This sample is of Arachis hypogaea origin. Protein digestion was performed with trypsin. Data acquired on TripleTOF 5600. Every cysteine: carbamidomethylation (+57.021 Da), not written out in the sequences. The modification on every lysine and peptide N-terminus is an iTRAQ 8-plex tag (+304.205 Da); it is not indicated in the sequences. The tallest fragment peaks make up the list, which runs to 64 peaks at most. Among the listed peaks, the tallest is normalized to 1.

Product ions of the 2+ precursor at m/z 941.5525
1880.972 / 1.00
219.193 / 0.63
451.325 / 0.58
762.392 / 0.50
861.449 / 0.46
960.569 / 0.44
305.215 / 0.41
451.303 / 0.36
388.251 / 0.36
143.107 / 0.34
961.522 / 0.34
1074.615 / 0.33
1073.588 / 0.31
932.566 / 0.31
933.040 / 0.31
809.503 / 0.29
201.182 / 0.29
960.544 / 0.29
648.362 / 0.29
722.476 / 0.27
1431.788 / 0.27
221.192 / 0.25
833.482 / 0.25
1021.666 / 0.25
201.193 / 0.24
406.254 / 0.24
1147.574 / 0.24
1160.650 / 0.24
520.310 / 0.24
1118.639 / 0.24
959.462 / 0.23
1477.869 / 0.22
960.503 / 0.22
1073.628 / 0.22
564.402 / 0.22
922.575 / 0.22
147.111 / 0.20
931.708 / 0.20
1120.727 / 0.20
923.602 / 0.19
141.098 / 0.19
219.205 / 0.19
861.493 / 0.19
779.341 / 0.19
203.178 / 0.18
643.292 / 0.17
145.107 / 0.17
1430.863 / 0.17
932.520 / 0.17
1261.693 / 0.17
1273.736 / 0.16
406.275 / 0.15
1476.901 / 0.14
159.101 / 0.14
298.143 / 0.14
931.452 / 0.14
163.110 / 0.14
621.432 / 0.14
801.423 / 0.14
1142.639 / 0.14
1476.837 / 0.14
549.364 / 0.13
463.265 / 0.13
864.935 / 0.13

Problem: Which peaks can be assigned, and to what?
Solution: 451.325 = y_1 +K | 564.402 = y_2 +L | 621.432 = y_3 +G | 722.476 = y_4 +T | 809.503 = y_5 +S | 922.575 = y_6 +L | 1021.666 = y_7 +V | 1120.727 = y_8 +V | 406.254 = b_1 +T | 520.310 = b_3 +GG | 648.362 = b_4 +Q | 762.392 = b_5 +N | 960.544 = b_7 +VV | 1073.628 = b_8 +L | 1160.650 = b_9 +S | 1261.693 = b_10 +T | 1431.788 = b_12 +GL | 1142.639 = b_9-18 | 932.566 = prec-18(2+) | 933.040 = prec-17(2+) | 305.215 = tag ion

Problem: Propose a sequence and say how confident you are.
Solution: TGGQNVVLSTGLK (confident, 99%)

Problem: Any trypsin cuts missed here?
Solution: No site was missed.

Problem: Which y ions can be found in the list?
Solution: y1, y2, y3, y4, y5, y6, y7 and y8.